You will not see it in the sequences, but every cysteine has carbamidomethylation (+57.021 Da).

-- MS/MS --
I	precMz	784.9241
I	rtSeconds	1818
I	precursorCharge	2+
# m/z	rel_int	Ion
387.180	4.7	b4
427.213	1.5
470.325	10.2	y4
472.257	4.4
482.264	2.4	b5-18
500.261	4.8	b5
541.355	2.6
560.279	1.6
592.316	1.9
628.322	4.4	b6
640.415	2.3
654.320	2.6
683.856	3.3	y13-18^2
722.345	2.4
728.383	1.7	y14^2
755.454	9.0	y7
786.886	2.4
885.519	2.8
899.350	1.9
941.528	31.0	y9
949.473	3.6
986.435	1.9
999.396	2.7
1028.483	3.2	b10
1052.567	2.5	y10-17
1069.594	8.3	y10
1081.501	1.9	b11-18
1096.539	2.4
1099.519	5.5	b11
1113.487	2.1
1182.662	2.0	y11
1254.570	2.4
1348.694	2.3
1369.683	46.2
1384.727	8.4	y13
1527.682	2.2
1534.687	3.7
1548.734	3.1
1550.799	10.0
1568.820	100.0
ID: IASDLQGEDVAPILK
How sure: very strong, 99%
Modifications: none
Elemental formula: C69H117N17O24
Monoisotopic mass: 1567.8457 Da
Mass error: -7.7 ppm
Intensity explained: 33%
Bonds covered: 8 of 14
Protein's organism: Periconia digitata
Neutral mass: 1567.834 Da

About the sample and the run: The sample was sourced from Periconia digitata. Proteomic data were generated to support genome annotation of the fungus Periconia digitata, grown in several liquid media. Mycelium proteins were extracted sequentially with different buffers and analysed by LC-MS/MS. Sample details: strain: Y3 (CNCM I-4278); material: mycelium. Digestion: trypsin. Instrument for these spectra: timsTOF Pro.